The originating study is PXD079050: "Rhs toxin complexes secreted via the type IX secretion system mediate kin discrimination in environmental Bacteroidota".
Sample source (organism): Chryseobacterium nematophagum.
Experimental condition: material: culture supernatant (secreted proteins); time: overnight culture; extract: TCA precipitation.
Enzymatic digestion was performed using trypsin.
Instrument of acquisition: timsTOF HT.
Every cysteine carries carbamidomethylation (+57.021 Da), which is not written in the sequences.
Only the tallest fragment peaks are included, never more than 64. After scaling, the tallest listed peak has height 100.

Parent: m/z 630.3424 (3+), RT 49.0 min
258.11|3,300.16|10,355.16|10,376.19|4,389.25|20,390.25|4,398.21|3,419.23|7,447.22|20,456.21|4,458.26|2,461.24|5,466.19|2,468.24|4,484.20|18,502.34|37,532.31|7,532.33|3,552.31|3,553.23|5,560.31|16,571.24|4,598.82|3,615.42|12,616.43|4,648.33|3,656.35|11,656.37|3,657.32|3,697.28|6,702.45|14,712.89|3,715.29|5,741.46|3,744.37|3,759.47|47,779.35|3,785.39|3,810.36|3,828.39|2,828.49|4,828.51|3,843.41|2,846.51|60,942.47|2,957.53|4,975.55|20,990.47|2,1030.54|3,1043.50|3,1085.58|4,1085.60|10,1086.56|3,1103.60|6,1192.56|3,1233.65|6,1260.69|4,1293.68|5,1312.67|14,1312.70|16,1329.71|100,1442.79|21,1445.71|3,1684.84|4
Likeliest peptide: AEVFLPEQESGSLILTR
Confidence: 0.99
Close rivals: none
Molecular formula: C84H137N21O28; Precursor mass error: +5.9 ppm; Bond coverage: 11 of 16; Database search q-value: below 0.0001; Precursor neutral mass: 1888.005 Da; Order not shown by the fragments: A1-V3, P6-E7, L15-R17
Peaks accounted for: 389.25 = y3 +LTR, 502.34 = y4 +I, 615.42 = y5 +L, 702.45 = y6 +S, 759.47 = y7 +G, 846.51 = y8 +S, 975.55 = y9 +E, 1103.60 = y10 +Q, 552.31 = y10(2+), 1329.71 = y12 +PE, 1442.79 = y13 +L, 300.16 = b3 +AEV, 447.22 = b4 +F, 560.31 = b5 +L, 1043.50 = b9, 741.46 = y7-H2O, 828.49 = y8-H2O, 957.53 = y9-H2O, 1085.60 = y10-H2O, 1312.67 = y12-NH3, 656.35 = y12-H2O(2+), 712.89 = y13-H2O(2+), 419.23 = a4, 532.31 = a5, 258.11 = int EQ, 355.16 = int PEQ, 376.19 = int EVF, 468.24 = int LPEQ, 484.20 = int PEQE, 571.24 = int PEQES